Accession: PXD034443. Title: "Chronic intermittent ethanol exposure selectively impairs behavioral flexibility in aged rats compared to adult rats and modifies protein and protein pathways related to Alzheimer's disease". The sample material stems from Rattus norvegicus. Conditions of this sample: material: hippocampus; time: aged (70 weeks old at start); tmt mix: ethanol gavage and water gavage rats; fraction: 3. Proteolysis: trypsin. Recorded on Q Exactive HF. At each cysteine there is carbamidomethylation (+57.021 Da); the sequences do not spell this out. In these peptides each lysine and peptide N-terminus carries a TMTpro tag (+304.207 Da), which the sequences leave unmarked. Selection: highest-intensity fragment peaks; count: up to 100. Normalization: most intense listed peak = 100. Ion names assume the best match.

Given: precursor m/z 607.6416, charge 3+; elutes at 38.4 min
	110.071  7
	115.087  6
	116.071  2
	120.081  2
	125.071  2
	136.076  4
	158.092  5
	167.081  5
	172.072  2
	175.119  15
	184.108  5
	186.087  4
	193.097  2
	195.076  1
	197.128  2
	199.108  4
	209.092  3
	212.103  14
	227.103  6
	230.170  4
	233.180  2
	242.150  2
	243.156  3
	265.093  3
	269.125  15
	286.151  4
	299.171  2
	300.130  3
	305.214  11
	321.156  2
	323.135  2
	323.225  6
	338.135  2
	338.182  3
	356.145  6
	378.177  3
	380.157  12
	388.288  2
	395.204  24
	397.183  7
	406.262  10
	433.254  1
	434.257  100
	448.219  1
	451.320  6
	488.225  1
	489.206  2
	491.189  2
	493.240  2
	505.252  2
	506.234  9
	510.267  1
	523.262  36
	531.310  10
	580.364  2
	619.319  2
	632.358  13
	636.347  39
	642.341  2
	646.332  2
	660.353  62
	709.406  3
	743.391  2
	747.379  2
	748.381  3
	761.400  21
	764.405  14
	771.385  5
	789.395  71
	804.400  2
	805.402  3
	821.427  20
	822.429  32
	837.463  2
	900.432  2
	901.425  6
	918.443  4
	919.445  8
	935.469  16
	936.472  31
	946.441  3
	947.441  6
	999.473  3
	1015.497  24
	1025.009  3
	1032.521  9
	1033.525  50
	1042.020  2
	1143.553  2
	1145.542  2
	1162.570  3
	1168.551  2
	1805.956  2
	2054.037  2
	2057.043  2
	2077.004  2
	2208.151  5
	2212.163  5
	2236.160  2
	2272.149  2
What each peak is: y1 +R at 175.119, y2 +Y at 338.182, y3 +G at 395.204, y4 +Q at 523.262, y5 +I at 636.347, y6 +Q at 764.405, y7 +G at 821.427, y8 +N at 935.469, y9 +P at 1032.521, b1 +E at 434.257, b2 +P at 531.310, b3 +E at 660.353, b4 +E at 789.395, y1-NH3 at 158.092, y2-NH3 at 321.156, y3-NH3 at 378.177, y4-H2O at 505.252, y4-NH3 at 506.234, y5-NH3 at 619.319, y6-NH3 at 747.379, y7-NH3 at 804.400, y8-NH3 at 918.443, y9-NH3 at 1015.497, y10-H2O at 1143.553, b3-H2O at 642.341, b4-H2O at 771.385, b8-NH3 at 1168.551, a1 at 406.262, a3 at 632.358, a4 at 761.400, NG internal at 172.072, PN-CO internal at 184.108, GQ internal at 186.087, PE-CO internal at 199.108, PE-H2O internal at 209.092, PN internal at 212.103, PE internal at 227.103, QI internal at 242.150, PNG internal at 269.125, GQI internal at 299.171, NGQ internal at 300.130, PEE-H2O internal at 338.135, PEE internal at 356.145, PNGQ internal at 397.183, PNGQI internal at 510.267, imm. Y at 136.076, cleaved tag at 305.214
First choice: EPEEPNGQIQGYR (confidence 0.99)
Chemical formula: C72[13C]7H122N20[15N]2O27; Calculated monoisotopic mass: 1819.9025 Da; Explained intensity: 70%; Bond coverage: 12 of 12; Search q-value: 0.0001; Organism: Rattus norvegicus; Precursor neutral mass: 1819.903 Da; Order not fixed by the main ion series: none